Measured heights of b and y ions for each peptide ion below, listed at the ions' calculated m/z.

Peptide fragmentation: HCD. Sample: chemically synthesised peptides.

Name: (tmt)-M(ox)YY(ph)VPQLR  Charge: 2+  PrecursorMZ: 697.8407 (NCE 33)
mz 175.119 abund 100 y1+; mz 288.203 abund 72 y2+; mz 377.206 abund 19 b1+; mz 513.314 abund 34 y4+; mz 612.383 abund 10 y5+; mz 783.299 abund 15 b3+
mz 855.412 abund 14 y6+; mz 882.367 abund 33 b4+; mz 1018.476 abund 28 y7+; mz 1107.478 abund 10 b6+; mz 1220.562 abund 7 b7+

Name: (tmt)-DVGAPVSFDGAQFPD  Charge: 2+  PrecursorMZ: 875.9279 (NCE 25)
mz 231.098 abund 100 y2+; mz 345.197 abund 1 b1+; mz 378.166 abund 37 y3+; mz 444.266 abund 3 b2+; mz 501.287 abund 2 b3+; mz 506.225 abund 1 y4+
mz 572.324 abund 40 b4+; mz 669.377 abund 1 b5+; mz 768.445 abund 40 b6+; mz 855.477 abund 15 b7+; mz 1002.546 abund 9 b8+; mz 1117.573 abund 11 b9+
mz 1174.594 abund 5 b10+; mz 1179.532 abund 1 y11+; mz 1245.631 abund 18 b11+; mz 1373.690 abund 26 b12+; mz 1520.758 abund 31 b13+

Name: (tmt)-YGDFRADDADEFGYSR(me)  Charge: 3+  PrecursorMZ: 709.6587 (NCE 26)
mz 189.135 abund 3 y1+; mz 434.729 abund 3 b5++; mz 496.251 abund 2 y4+; mz 527.761 abund 13 b7++; mz 565.282 abund 72 b3+; mz 585.275 abund 22 b8++
mz 620.793 abund 2 b9++; mz 643.320 abund 4 y5+; mz 678.307 abund 17 b10++; mz 712.350 abund 1 b4+; mz 742.828 abund 4 b11++; mz 772.362 abund 8 y6+
mz 781.847 abund 100 y13++; mz 816.362 abund 1 b12++; mz 844.873 abund 2 b13++; mz 867.871 abund 1 y15++; mz 887.389 abund 1 y7+; mz 926.405 abund 2 b14++
mz 958.427 abund 7 y8+; mz 969.921 abund 2 b15++; mz 1073.453 abund 4 y9+

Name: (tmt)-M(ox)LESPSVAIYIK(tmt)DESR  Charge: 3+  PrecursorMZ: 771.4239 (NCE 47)
mz 175.119 abund 68 y1+; mz 262.151 abund 100 y2+; mz 377.206 abund 22 b1+; mz 391.194 abund 84 y3+; mz 488.785 abund 3 y6++; mz 490.290 abund 11 b2+
mz 506.221 abund 15 y4+; mz 570.317 abund 5 y7++; mz 619.332 abund 13 b3+; mz 662.377 abund 5 y9++; mz 706.364 abund 16 b4+; mz 755.427 abund 3 y11++
mz 803.954 abund 5 y12++; mz 847.470 abund 6 y13++; mz 863.478 abund 9 y5+; mz 890.449 abund 7 b6+; mz 976.562 abund 8 y6+; mz 989.518 abund 4 b7+
mz 1139.626 abund 11 y7+; mz 1252.710 abund 6 y8+; mz 1323.747 abund 10 y9+; mz 1449.786 abund 4 b11+; mz 1509.847 abund 3 y11+; mz 1606.900 abund 4 y12+

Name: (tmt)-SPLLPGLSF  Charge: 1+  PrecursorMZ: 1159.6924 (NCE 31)
mz 253.118 abund 1 y2+; mz 317.202 abund 24 b1+; mz 414.255 abund 1 b2+; mz 520.277 abund 29 y5+; mz 527.339 abund 71 b3+; mz 633.361 abund 5 y6+
mz 640.423 abund 100 b4+; mz 737.476 abund 2 b5+; mz 794.497 abund 7 b6+; mz 843.497 abund 4 y8+; mz 907.581 abund 7 b7+; mz 994.613 abund 3 b8+

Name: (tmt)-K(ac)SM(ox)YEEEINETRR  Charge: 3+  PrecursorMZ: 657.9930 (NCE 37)
mz 166.114 abund 4 y2++; mz 175.119 abund 100 y1+; mz 216.638 abund 33 y3++; mz 244.158 abund 5 b2++; mz 281.159 abund 4 y4++; mz 317.675 abund 7 b3++
mz 331.220 abund 3 y2+; mz 338.180 abund 6 y5++; mz 394.722 abund 42 y6++; mz 400.276 abund 51 b1+; mz 432.268 abund 7 y3+; mz 459.244 abund 30 y7++
mz 463.728 abund 4 b5++; mz 487.308 abund 39 b2+; mz 523.765 abund 23 y8++; mz 561.310 abund 5 y4+; mz 588.286 abund 5 y9++; mz 634.343 abund 33 b3+
mz 669.818 abund 17 y10++; mz 675.353 abund 15 y5+; mz 788.437 abund 5 y6+; mz 797.406 abund 8 b4+; mz 917.480 abund 4 y7+; mz 926.449 abund 6 b5+

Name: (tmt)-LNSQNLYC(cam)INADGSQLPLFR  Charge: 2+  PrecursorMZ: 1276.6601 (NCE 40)
mz 175.119 abund 47 y1+; mz 322.187 abund 5 y2+; mz 343.254 abund 33 b1+; mz 457.297 abund 25 b2+; mz 532.324 abund 30 y4+; mz 544.329 abund 16 b3+
mz 645.408 abund 10 y5+; mz 672.388 abund 24 b4+; mz 773.467 abund 3 y6+; mz 786.431 abund 51 b5+; mz 899.515 abund 35 b6+; mz 917.520 abund 100 y8+
mz 1032.547 abund 9 y9+; mz 1062.578 abund 22 b7+; mz 1103.584 abund 9 y10+; mz 1217.627 abund 14 y11+; mz 1222.609 abund 10 b8+; mz 1330.711 abund 8 y12+
mz 1335.693 abund 6 b9+; mz 1449.736 abund 4 b10+; mz 1490.742 abund 15 y13+; mz 1635.800 abund 3 b12+; mz 1653.805 abund 11 y14+; mz 1766.889 abund 3 y15+
mz 1880.932 abund 3 y16+

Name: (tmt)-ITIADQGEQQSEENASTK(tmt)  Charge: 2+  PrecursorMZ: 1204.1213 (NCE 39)
mz 343.254 abund 54 b1+; mz 376.276 abund 51 y1+; mz 444.302 abund 73 b2+; mz 477.323 abund 27 y2+; mz 557.386 abund 43 b3+; mz 564.355 abund 36 y3+
mz 628.423 abund 31 b4+; mz 635.393 abund 30 y4+; mz 743.450 abund 100 b5+; mz 749.435 abund 28 y5+; mz 871.509 abund 20 b6+; mz 878.478 abund 20 y6+
mz 928.530 abund 9 b7+; mz 1007.521 abund 13 y7+; mz 1057.573 abund 19 b8+; mz 1094.553 abund 22 y8+; mz 1185.631 abund 13 b9+; mz 1222.611 abund 7 y9+
mz 1350.670 abund 9 y10+; mz 1536.734 abund 7 y12+

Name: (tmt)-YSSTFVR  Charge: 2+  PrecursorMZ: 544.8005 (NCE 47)
mz 175.119 abund 100 y1+; mz 274.187 abund 8 y2+; mz 393.234 abund 21 b1+; mz 421.256 abund 7 y3+; mz 480.266 abund 21 b2+; mz 522.303 abund 5 y4+
mz 567.298 abund 33 b3+; mz 609.336 abund 4 y5+; mz 668.345 abund 46 b4+; mz 696.367 abund 13 y6+; mz 815.414 abund 7 b5+

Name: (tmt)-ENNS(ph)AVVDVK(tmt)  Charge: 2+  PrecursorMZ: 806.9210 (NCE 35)
mz 359.213 abund 30 b1+; mz 376.276 abund 59 y1+; mz 473.256 abund 17 b2+; mz 475.344 abund 100 y2+; mz 587.299 abund 16 b3+; mz 590.371 abund 28 y3+
mz 689.440 abund 25 y4+; mz 788.508 abund 10 y5+; mz 859.545 abund 19 y6+; mz 1023.471 abund 4 b7+

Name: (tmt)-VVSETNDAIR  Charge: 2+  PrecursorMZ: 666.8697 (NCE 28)
mz 175.119 abund 45 y1+; mz 288.203 abund 3 y2+; mz 329.239 abund 59 b1+; mz 359.240 abund 100 y3+; mz 428.307 abund 30 b2+; mz 474.267 abund 2 y4+
mz 515.339 abund 7 b3+; mz 588.310 abund 2 y5+; mz 644.382 abund 24 b4+; mz 689.358 abund 16 y6+; mz 745.429 abund 5 b5+; mz 818.400 abund 3 y7+
mz 859.472 abund 4 b6+; mz 905.432 abund 17 y8+; mz 974.499 abund 42 b7+; mz 1004.501 abund 31 y9+; mz 1045.536 abund 16 b8+; mz 1158.620 abund 11 b9+